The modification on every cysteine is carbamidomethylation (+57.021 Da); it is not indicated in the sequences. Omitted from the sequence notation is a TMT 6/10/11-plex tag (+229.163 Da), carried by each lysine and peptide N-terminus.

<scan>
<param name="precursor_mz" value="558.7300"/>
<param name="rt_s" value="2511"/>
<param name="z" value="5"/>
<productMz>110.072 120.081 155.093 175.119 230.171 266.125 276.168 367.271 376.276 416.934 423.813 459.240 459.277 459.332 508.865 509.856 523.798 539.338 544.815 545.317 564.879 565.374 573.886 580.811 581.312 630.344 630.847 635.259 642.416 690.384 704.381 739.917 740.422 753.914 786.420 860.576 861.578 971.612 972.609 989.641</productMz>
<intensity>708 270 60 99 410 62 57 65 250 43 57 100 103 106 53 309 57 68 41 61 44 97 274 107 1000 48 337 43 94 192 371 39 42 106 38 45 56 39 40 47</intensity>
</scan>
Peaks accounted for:
  376.276 y1
  367.271 y2++
  423.813 y3++
  459.332 y4++
  509.856 y5++
  573.886 y6++
  642.416 y7++
  459.240 b2
  459.277 b4++
  523.798 b5++
  581.312 b6++
  630.847 b7++
  704.381 b8++
  753.914 b9++
  564.879 y6-H2O++
  565.374 y6-NH3++
  266.125 internal HQ
  110.072 imm(H)
  120.081 imm(F)
  230.171 whole tag
Peptide: NDTKEDVFVHQTAIKK
Posterior probability: 0.90
Modifications: only the fixed ones
Error: -4.4 ppm
Bonds covered: 13 of 15
Measured neutral mass: 2788.614 Da
Order not shown by the fragments: N1-D2, T3-K4

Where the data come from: The sample was prepared from Mus musculus. The sample: material: skeletal muscle. Proteins were digested with trypsin. Measured on Q Exactive HF.